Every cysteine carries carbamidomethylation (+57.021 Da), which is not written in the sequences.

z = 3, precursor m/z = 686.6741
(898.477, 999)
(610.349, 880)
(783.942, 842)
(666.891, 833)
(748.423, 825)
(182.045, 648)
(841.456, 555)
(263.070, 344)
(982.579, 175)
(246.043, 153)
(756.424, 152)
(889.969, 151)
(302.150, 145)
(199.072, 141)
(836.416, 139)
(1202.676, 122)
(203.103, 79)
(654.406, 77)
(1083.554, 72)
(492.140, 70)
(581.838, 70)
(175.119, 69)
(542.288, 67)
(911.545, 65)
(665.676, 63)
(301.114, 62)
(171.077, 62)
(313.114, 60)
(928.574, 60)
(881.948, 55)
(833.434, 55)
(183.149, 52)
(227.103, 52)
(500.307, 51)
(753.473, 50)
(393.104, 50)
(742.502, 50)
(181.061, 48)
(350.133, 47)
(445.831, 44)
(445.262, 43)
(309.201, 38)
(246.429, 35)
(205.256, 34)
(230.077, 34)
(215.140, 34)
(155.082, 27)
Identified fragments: y1 +R at 175.12, y3 +RN at 445.26, y8 at 928.57, y9^2+ +A at 500.31, y10^2+ +Y at 581.84, y11^2+ +G at 610.35, y12^2+ +L at 666.89, y13^2+ +Y at 748.42, y14^2+ +A at 783.94, y15^2+ +D at 841.46, y16^2+ +N at 898.48, b2 +DM[+15.9949] at 263.07, b4 +ND at 492.14, y5-NH3 at 654.41, y6-NH3 at 753.47, y8-NH3 at 911.55, y9-NH3 at 982.58, y11-NH3 at 1202.68, y16-NH3^2+ at 889.97, b2-CH4SO at 199.07, b3-CH4SO at 313.11, int(ND) at 230.08, int(NDA) at 301.11, int(DAY) at 350.13
Sequence: DM[+15.9949]NDAYLGYASAVILRNR
Confidence: firm
PTMs: oxidation on M2 | Molecular formula: C88H140N26O29S | Bond coverage: 11 of 17 | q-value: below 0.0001 | Residues whose order the peaks leave open: D1-M2, S11-L15, R16-N17

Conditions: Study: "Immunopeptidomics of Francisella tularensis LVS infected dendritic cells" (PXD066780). MHC-II (I-Ab) complexes were immunoprecipitated with Y-3P antibody, acid-eluted and cleaned by SCX and C18 solid-phase extraction. Bacterial pellets were lysed in SDC and digested with Lys-C/trypsin. Nano-LC C18 reversed phase with positive-mode HCD DDA on a Q Exactive. Measurement was carried out with no protease digestion. The instrument used was Q Exactive.